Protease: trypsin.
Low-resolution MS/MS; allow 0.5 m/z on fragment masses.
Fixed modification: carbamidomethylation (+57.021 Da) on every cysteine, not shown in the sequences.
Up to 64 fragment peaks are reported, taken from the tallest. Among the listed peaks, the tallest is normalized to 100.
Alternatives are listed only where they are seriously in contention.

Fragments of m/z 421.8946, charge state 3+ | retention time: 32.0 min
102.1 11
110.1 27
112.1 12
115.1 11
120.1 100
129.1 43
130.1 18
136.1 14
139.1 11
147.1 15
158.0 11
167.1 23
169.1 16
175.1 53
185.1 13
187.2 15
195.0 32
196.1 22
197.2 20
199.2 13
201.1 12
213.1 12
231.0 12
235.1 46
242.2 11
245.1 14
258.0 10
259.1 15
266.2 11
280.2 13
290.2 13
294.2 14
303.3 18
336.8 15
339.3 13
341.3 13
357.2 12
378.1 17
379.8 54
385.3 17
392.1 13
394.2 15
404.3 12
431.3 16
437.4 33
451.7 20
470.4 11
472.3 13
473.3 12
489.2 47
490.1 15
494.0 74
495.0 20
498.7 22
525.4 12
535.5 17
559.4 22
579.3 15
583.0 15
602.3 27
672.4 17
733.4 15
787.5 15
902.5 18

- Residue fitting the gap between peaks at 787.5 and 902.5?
  For a gap of 115.0, the match is aspartate (D), with residue mass 115.0.

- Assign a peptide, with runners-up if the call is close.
  VDFDDIQKKR (near certain)

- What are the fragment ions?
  {"120.1": "imm F", "175.1": "y1", "280.2": "y4^2", "303.3": "y2", "336.8": "y5^2", "394.2": "y6^2", "431.3": "y3", "451.7": "y7^2", "472.3": "b8-H2O^2", "525.4": "y8^2", "559.4": "y4", "583.0": "y9^2", "672.4": "y5", "787.5": "y6", "902.5": "y7"}